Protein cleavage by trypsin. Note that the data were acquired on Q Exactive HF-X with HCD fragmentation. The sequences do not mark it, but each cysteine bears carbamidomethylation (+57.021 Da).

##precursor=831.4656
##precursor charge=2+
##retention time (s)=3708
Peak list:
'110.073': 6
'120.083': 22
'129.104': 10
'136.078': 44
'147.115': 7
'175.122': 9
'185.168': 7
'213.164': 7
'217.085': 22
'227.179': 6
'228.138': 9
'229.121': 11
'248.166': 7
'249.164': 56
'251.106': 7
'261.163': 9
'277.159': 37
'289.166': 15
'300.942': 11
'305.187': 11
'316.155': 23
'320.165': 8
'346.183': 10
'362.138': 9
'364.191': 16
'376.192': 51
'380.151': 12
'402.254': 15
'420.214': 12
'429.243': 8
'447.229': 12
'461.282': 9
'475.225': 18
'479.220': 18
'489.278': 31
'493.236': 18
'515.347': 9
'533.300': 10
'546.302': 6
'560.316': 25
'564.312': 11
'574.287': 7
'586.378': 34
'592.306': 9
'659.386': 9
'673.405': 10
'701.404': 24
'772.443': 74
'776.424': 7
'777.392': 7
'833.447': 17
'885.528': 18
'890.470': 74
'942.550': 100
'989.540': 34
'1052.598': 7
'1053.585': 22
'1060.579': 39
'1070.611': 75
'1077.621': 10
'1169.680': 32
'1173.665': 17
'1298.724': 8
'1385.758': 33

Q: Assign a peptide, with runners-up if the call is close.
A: IYSEVQGIADALLNR - 90%

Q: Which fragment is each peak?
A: y9 942.55, y10 1070.61, b8 890.47, y7 772.44, a2 249.16, Y immonium 136.08, b2 277.16, y5 586.38, y13 1385.76, y11 1169.68, y6 701.40, internal SEV 316.16, y10-NH3 1053.59, internal SE 217.09, internal YSEV 479.22, y8 885.53, b4 493.24, b4-H2O 475.23, b3 364.19, y3 402.25, y2 289.17, internal YSE 380.15, a5 564.31, b3-H2O 346.18, internal VQ 228.14, b5 592.31, y1 175.12, internal YSE-H2O 362.14, y12 1298.72, b7 777.39, internal YS 251.11, y10-H2O 1052.60, internal LL 227.18
Another precursor seems to contribute: IDFLLAVGGGSVIDGTK (2+, m/z 831.47): y1 147.12, b2 229.12, y2 248.17, y3 305.19, b3 376.19, y4 420.21, b4 489.28, y5 533.30, b6 673.41, y8 776.42, y9 833.45, y11 989.54, y12 1060.58, y13 1173.67